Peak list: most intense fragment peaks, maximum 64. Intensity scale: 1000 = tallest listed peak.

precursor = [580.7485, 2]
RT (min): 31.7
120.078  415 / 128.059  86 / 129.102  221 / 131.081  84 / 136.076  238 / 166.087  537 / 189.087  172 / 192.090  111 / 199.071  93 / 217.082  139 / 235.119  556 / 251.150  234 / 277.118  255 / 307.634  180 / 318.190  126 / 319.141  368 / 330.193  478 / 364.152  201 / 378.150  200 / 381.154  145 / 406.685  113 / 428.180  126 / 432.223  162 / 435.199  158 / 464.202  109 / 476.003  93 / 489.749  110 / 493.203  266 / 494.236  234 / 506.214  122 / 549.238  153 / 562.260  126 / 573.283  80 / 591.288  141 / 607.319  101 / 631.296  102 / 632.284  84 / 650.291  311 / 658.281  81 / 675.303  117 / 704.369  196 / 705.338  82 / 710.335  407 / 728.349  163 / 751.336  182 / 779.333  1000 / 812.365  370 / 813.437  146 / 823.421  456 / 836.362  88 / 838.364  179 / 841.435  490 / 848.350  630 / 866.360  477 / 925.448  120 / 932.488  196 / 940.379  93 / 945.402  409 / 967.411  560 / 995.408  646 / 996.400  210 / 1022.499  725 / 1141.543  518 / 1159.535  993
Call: RYDNTESEF (confidence 0.99)
Modified residues: none; Calculated monoisotopic mass: 1159.4782 Da; Mass error: +3.7 ppm; Share of listed intensity explained: 32%; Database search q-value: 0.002; Species: Homo sapiens
Ions assigned:
* 136.076 = immonium Y
* 166.087 = y1
* 277.118 = y2-H2O
* 364.152 = y3-H2O
* 435.199 = b3
* 549.238 = b4
* 632.284 = b5-H2O
* 650.291 = b5
* 751.336 = a6
* 779.333 = b6
* 848.350 = b7-H2O
* 866.360 = b7
* 967.411 = a8
* 995.408 = b8
Probable co-eluting peptide: HPLHQDLHY, 2+, precursor 580.29. Ions: b2 235.119, y2 319.141, y3 432.223, b6 728.349, y6 812.365, b7 841.435

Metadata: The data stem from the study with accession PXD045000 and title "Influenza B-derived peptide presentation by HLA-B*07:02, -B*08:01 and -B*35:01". Sample from Homo sapiens. Recorded for this sample: strain: C1R.B*35:01; material: B-lymphoblastoid cells; genotype: transfected with HLA-B*35:01; treatment: uninfected; extract: HLA class I peptides immunopurified with W6/32 antibody; fraction: pool 2. A protease was not used on the sample before the peptides were measured. Data were collected on Q Exactive.